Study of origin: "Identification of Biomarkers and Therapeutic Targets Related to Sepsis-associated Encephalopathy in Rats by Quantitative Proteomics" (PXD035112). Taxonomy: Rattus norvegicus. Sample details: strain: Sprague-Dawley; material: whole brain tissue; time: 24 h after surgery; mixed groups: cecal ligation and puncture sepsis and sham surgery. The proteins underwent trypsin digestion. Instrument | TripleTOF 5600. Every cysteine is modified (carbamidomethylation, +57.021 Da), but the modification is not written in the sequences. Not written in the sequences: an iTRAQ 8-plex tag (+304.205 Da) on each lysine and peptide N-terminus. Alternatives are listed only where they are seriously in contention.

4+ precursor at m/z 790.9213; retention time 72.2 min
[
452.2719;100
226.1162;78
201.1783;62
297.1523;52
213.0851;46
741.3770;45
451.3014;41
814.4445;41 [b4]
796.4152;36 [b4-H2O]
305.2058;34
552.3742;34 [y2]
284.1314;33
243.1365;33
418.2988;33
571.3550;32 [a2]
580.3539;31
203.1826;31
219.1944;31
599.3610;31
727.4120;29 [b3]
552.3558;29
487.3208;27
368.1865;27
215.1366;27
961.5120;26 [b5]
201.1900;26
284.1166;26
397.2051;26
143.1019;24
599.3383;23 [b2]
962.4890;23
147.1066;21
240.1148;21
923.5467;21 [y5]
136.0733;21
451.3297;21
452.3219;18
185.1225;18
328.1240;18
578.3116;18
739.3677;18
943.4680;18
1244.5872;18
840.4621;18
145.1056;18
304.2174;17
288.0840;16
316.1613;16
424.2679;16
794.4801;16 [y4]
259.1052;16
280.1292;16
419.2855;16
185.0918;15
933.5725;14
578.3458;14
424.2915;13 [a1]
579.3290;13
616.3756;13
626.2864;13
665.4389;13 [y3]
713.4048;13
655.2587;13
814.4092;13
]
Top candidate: FFQSFPDALIDGDPQAALEELTK
Conf.: 90%
Alternatives: none found
Elemental formula: C131[13C]14H222N32[15N]2O44
Theoretical neutral mass: 3159.6590 Da
Bonds covered: 8 of 22
Protein: Protein SGT1 homolog (Sugt1, B0BN85)
Protein's organism: Rattus norvegicus